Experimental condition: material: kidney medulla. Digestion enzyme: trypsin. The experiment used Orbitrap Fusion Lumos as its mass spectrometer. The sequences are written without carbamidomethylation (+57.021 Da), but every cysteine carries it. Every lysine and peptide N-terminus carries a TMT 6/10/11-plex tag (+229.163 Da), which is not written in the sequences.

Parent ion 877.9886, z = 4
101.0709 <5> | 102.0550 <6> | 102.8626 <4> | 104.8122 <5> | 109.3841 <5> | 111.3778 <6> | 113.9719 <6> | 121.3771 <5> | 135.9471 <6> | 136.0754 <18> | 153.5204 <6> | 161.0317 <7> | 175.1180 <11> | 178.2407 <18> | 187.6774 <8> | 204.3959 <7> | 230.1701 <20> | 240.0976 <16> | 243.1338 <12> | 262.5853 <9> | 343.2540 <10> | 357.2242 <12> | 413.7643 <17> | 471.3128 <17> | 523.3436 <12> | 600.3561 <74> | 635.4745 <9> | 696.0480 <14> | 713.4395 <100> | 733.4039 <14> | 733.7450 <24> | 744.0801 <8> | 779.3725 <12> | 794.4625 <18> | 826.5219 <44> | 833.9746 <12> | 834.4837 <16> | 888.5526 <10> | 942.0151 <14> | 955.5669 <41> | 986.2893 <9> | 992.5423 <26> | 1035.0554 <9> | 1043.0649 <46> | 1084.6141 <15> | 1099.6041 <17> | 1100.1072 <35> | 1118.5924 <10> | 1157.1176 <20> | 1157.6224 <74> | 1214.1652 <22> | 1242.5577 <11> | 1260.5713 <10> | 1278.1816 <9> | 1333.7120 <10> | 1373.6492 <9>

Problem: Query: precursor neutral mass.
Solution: The value is 3507.925 Da, the product of (m/z − 1.00728) and 4.

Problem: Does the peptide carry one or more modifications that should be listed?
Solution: No, none.

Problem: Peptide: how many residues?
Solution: It has 23 residues.

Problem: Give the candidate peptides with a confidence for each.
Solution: IQEIIEQLDITTSEYEKEKLNER
Match confidence: confident

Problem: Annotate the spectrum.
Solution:
* 713.44 = b4
* 600.36 = b3
* 1043.06 = y13^2
* 826.52 = b5
* 955.57 = b6
* 1100.11 = y14^2 iso1
* 992.54 = y12^2
* 733.75 = y14^3 iso1
* 230.17 = intact tag
* 1157.12 = y15^2
* 136.08 = imm(Y)
* 1099.60 = y14^2
* 471.31 = b2
* 834.48 = y9^2 iso1
* 942.02 = y11^2
* 733.40 = y14^3
* 833.97 = y9^2
* 243.13 = internal EI
* 175.12 = y1
* 1333.71 = y18-NH3^2
* 343.25 = b1
* 888.55 = y5
* 102.06 = imm(E)
* 101.07 = imm(Q)

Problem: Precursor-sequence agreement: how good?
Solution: Since the calculated m/z is 877.9893, the error works out to -0.8 ppm.